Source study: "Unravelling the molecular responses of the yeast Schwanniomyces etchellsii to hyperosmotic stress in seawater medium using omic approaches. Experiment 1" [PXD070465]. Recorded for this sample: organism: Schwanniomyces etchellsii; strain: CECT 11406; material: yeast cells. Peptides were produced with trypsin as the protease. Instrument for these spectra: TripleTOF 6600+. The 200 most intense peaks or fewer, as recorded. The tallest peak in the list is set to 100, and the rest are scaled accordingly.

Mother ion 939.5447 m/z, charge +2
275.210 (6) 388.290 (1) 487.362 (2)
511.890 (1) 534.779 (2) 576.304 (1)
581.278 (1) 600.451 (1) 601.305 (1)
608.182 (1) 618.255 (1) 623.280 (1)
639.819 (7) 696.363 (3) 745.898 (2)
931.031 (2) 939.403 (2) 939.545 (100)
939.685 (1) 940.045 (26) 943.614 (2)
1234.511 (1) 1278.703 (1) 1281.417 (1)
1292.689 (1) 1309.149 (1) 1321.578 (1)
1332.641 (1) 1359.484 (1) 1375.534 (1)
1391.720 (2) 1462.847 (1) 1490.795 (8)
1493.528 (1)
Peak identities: 275.210 y2, 388.290 y3, 487.362 y4, 600.451 y5, 639.819 b11++, 1391.720 b12, 696.363 b12++, 1490.795 b13, 745.898 b13++, 601.305 b6-H2O, 581.278 b10-H2O++, 931.031 precursor-NH3++, 939.545 precursor++, 940.045 precursor++ isotope
Plausible peptides:
1. AALTDFERFQVLVLKK	90%
Modifications: none
Molecular formula: C88H144N22O23
Theoretical neutral mass: 1877.0775 Da
Bond coverage: 4 of 15
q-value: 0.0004
Observed mass: 1877.075 Da